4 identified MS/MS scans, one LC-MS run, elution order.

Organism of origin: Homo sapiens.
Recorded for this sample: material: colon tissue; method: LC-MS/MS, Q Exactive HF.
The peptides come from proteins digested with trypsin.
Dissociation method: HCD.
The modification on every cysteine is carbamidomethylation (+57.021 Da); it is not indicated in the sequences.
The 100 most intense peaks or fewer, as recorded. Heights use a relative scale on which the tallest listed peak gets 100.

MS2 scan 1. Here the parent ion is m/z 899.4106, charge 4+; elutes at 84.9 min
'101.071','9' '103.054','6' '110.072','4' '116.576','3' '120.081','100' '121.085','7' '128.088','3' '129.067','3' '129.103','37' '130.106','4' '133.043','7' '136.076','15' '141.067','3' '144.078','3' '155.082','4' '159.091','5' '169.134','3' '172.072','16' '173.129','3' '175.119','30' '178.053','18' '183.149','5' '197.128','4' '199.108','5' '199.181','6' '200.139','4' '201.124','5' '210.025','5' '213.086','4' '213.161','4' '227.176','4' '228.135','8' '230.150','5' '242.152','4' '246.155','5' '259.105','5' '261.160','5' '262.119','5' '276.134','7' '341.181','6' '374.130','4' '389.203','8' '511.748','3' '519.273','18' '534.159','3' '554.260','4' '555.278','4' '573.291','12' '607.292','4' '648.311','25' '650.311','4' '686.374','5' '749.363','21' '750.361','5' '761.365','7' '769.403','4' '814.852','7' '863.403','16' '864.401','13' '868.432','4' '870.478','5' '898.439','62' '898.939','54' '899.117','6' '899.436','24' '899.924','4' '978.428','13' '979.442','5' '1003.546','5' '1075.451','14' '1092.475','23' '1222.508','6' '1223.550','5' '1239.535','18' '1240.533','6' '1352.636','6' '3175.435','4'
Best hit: NGSDCPDKFCLFQSETKNLLFNDNTECLAR picked at isotope +1 (confidence 0.90)
Modifications: only the fixed ones | Organism: Homo sapiens
Ion assignments: immonium Q = 101.07, immonium F = 120.08, immonium F M+1 = 121.09, immonium C(cam) = 133.04, a_2 = 144.08, b_2 = 172.07, y_1 = 175.12, internal LL-CO = 199.18, internal NL-CO = 200.14, internal PD = 213.09, internal LL = 227.18, internal NL = 228.14, internal TK = 230.15, y_2 = 246.16, b_3 = 259.11, internal LF = 261.16, internal FN = 262.12, internal FQ = 276.13, internal PDK = 341.18, b_4 = 374.13, y_4 = 519.27, b_5 = 534.16, y_5 = 648.31, y_6 = 749.36, y_6 M+1 = 750.36, internal PDKFCL = 761.37, y_7 = 863.40, y_7 M+1 = 864.40, y_8 = 978.43, y_9-NH3 = 1075.45, y_9 = 1092.48, y_10-NH3 = 1222.51, y_10 = 1239.54, y_10 M+1 = 1240.53, y_11 = 1352.64

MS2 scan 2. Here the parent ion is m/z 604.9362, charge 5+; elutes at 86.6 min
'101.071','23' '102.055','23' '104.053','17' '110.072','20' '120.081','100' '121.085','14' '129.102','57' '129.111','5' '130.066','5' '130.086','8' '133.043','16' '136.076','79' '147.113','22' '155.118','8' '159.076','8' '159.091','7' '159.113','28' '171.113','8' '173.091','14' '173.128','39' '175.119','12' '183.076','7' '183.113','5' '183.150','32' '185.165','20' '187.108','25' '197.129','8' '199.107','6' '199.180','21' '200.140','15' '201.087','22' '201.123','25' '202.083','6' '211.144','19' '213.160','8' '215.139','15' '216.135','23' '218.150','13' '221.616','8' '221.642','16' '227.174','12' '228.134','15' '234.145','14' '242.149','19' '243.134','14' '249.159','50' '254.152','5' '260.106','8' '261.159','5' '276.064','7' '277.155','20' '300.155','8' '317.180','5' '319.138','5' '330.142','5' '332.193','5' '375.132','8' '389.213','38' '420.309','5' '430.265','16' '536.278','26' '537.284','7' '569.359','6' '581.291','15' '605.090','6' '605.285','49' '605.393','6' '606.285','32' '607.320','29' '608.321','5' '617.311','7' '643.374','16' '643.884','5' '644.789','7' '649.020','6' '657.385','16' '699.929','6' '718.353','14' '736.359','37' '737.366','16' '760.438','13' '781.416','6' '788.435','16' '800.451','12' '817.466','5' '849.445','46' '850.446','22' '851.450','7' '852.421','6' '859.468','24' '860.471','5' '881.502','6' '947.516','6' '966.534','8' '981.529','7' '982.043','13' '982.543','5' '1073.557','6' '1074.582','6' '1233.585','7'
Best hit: VSGGGTKVQHVKDIILQSNPLLEAFGNAK (confidence 0.90)
Modifications: none | Organism: Homo sapiens
Ion assignments: immonium Q = 101.07, immonium E = 102.06, immonium H = 110.07, immonium F = 120.08, immonium F M+1 = 121.09, y_1-H2O = 129.10, y_1-NH3 = 130.09, y_1 = 147.11, a_2 = 159.11, b_2 = 187.11, y_2-H2O = 200.14, y_2-NH3 = 201.12, internal SGG = 202.08, a_3 = 216.14, y_2 = 218.15, internal FGN = 319.14, internal QSN = 330.14, y_3 = 332.19, y_4 = 389.21, y_5 = 536.28, y_5 M+1 = 537.28, y_6 = 607.32, y_6 M+1 = 608.32, y_7-H2O = 718.35, y_7 = 736.36, y_7 M+1 = 737.37, b_15^2 = 760.44, y_8 = 849.45, y_8 M+1 = 850.45, y_8 M+2 = 851.45, b_19^2 = 981.53

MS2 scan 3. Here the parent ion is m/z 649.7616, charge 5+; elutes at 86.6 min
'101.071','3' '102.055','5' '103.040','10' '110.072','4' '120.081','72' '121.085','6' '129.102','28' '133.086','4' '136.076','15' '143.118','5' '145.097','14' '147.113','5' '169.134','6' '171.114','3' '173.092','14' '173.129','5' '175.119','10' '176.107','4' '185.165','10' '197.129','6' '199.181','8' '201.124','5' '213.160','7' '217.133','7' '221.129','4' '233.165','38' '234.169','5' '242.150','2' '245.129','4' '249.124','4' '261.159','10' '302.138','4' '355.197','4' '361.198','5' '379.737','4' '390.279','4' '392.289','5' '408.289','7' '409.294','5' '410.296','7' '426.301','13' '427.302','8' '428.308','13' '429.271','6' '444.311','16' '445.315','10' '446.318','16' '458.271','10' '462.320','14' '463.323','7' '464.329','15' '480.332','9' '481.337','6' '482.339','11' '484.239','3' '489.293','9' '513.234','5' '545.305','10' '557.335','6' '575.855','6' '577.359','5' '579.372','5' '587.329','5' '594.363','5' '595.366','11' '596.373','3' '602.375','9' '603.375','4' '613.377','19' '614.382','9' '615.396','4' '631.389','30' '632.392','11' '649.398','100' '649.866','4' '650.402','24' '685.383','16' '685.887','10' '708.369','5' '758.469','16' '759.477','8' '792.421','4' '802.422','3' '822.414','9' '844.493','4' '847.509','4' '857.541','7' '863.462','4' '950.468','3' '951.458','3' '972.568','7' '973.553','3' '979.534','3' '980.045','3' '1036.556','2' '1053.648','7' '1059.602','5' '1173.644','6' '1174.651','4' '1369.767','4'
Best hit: LFTAESLIGLKNPEKSFPVNSDVGVLKWR (confidence 0.99)
Modifications: none | Organism: Homo sapiens
Ion assignments: immonium E = 102.06, immonium F = 120.08, immonium F M+1 = 121.09, y_1 = 175.12, a_2 = 233.17, a_2 M+1 = 234.17, b_2 = 261.16, internal PEK = 355.20, y_2 = 361.20, y_6^2 = 379.74, y_7^2 = 429.27, y_3 = 489.29, internal PVNSD = 513.23, y_10^2 = 587.33, y_4 = 602.38, y_4 M+1 = 603.38, y_12^2 = 685.38, y_12^2 M+1 = 685.89, y_6 = 758.47, y_6 M+1 = 759.48, y_14^2 = 802.42, y_7 = 857.54, y_8 = 972.57, y_17^2 = 979.53, b_19^2 = 1036.56, y_9 = 1059.60, y_10 = 1173.64, y_10 M+1 = 1174.65, y_12 = 1369.77

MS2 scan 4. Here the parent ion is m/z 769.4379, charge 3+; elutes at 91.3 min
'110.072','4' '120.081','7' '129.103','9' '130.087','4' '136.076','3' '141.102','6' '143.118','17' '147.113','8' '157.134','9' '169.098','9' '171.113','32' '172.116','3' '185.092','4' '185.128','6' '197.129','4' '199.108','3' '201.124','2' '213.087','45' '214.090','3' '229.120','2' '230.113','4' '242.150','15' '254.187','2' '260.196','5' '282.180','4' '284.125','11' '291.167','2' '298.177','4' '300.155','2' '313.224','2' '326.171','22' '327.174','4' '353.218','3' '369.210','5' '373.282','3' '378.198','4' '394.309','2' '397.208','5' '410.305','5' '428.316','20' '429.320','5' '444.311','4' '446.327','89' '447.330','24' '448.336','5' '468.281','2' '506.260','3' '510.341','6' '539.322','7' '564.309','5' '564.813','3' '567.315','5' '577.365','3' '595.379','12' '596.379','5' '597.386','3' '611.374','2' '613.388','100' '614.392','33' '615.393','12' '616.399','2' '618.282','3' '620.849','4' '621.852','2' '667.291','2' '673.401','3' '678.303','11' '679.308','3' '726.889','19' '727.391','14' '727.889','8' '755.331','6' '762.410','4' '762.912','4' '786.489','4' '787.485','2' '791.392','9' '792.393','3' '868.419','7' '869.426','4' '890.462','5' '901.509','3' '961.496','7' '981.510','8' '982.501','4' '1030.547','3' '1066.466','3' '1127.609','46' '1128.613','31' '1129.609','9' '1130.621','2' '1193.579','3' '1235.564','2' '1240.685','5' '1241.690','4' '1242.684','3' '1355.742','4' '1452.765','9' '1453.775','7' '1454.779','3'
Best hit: (+43.01)-ILKSKGLAPDLPEDLYHLIK (confidence 0.90)
Modifications: carbamylation on the N-terminus | Organism: Homo sapiens
Ion assignments: immonium H = 110.07, a_1 = 129.10, y_1-NH3 = 130.09, immonium Y = 136.08, y_1 = 147.11, internal GLA = 242.15, y_2 = 260.20, internal LAP = 282.18, internal APD = 284.13, internal PDL = 326.17, internal PDL M+1 = 327.17, y_3 = 373.28, internal LAPD = 397.21, b_4-NH3 = 468.28, y_4 = 510.34, y_9^2 = 564.31, y_9^2 M+1 = 564.81, y_10^2 = 620.85, internal PDLPED = 667.29, y_5 = 673.40, y_12^2 = 726.89, y_12^2 M+1 = 727.39, y_12^2 M+2 = 727.89, internal PEDLYH = 755.33, y_13^2 = 762.41, y_13^2 M+1 = 762.91, y_6 = 786.49, y_6 M+1 = 787.49, y_7 = 901.51, y_8 = 1030.55, y_9 = 1127.61, y_9 M+1 = 1128.61, y_9 M+2 = 1129.61, y_9 M+3 = 1130.62, y_10 = 1240.69, y_10 M+1 = 1241.69, y_10 M+2 = 1242.68, y_12 = 1452.77, y_12 M+1 = 1453.78, y_12 M+2 = 1454.78